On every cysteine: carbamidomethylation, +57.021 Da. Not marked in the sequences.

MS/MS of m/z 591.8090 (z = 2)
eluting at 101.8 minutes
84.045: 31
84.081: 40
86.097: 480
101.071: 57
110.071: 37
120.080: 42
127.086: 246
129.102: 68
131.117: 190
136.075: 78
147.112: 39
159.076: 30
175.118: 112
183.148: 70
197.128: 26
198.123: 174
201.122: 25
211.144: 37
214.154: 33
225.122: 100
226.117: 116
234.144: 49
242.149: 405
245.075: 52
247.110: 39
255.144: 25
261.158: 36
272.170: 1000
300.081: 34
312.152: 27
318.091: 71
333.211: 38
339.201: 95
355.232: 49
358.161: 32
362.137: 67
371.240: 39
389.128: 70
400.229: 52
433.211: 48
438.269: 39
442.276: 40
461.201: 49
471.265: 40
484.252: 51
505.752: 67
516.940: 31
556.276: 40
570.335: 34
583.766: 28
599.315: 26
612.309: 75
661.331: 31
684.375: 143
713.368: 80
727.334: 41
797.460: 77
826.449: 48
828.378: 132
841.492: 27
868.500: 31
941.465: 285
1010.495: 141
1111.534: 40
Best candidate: LQLTDQPDPR
Match confidence: secure
Formula: C50H83N15O18; Monoisotopic mass: 1181.6041 Da; Precursor error: -0.5 ppm; Share of listed intensity explained: 55%; Backbone bonds with an ion: 7 of 9; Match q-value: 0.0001
Peak labels:
  84.05 Q-17 immonium
  86.10 L/I immonium
  101.07 Q immonium
  175.12 y1
  198.12 int(QP-28)
  214.15 a2
  225.12 b2-17
  226.12 int(QP)
  242.15 b2
  255.14 y2-17
  272.17 y2
  355.23 b3
  438.27 b4-18
  484.25 y4
  612.31 y5
  727.33 y6
  828.38 y7
  941.47 y8

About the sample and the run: The protease here was trypsin. Run on Q Exactive, fragmented with HCD.